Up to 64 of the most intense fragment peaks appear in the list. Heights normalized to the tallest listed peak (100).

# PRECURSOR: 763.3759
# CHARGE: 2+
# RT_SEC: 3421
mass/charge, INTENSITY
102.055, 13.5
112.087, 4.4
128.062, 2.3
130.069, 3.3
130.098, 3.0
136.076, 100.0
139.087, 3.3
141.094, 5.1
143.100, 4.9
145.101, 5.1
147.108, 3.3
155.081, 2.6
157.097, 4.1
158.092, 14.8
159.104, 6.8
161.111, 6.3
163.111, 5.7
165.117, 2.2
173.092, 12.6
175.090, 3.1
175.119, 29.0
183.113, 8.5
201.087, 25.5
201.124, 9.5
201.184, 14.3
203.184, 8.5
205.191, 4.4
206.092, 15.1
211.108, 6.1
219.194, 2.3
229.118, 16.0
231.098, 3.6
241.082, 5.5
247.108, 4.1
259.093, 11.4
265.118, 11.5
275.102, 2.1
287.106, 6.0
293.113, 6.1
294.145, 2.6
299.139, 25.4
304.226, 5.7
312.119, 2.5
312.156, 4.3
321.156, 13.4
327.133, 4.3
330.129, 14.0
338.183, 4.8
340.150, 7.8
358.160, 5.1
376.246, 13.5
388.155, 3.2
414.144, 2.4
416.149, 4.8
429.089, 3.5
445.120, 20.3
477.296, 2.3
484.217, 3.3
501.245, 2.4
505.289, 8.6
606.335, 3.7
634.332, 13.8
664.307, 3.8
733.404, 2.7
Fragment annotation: 175.12: y1, 338.18: y2, 501.25: y3, 664.31: y4, 376.25: b1, 505.29: b2, 634.33: b3, 733.40: b4, 158.09: y1-NH3, 321.16: y2-NH3, 484.22: y3-NH3, 477.30: a2, 606.34: a3, 340.15: EEV-H2O internal, 358.16: EEV internal, 102.06: imm(E), 112.09: imm(R-NH3), 136.08: imm(Y)
Ranking:
1) [iTRAQ8plex]-AEEVEYYYR - confident, 99%
Modified residues: an iTRAQ 8-plex tag on the N-terminus; Formula: C63[13C]7H100N15[15N]O22; Mass error: -2.0 ppm; Bonds covered: 8 of 8; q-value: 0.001

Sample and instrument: Sample from Rattus rattus. Experimental condition: material: INS-1E insulinoma cells; strain: INS-1E. Protease for the digest: trypsin. MS instrument: LTQ Orbitrap Velos | fragmentation: HCD.